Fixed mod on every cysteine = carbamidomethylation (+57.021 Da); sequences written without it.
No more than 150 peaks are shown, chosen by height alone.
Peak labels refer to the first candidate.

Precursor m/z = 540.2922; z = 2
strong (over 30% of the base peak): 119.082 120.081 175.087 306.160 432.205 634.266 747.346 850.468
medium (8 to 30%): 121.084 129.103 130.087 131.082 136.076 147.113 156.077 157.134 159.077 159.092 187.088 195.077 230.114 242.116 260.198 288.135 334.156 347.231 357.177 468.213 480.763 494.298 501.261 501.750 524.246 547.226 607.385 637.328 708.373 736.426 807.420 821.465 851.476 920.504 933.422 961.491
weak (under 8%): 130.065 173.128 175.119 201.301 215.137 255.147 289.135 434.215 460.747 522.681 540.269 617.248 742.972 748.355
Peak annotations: 147.113 y1 +K, 260.198 y2 +L, 347.231 y3 +S, 494.298 y4 +F, 607.385 y5 +L, 736.426 y6 +E, 850.468 y7 +N, 230.114 b2 +TQ, 129.103 y1-H2O, 130.087 y1-NH3, 961.491 y8-NH3, 480.763 y8-H2O(2+), 357.177 internal-NEL, 120.081 F immonium, 121.084 F immonium 13C, 851.476 y7 13C
Putative IDs:
* TQNELFSLK - almost certain
Modified residues: none; Calculated monoisotopic mass: 1078.5659 Da; Precursor mass error: +3.7 ppm; Share of listed intensity explained: 35%; Backbone bonds with an ion: 7 of 8; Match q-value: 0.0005; Neutral mass: 1078.570 Da; Order not shown by the fragments: T1-Q2
Probable co-eluting peptide: FWLSDCPR/2 at m/z 540.75, with 175.119 y1, 334.156 b2, 432.205 y3, 634.266 y5, 747.346 y6, 933.422 y7

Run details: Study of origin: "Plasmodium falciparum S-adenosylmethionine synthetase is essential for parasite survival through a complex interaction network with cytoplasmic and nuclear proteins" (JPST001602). The sample: organism: Plasmodium falciparum; strain: NF54; extract: streptavidin pull-down of biotinylated proteins; method: nanoLC-MS/MS Orbitrap Exploris 480 DDA positive mode. The protease used was trypsin. These are HCD spectra.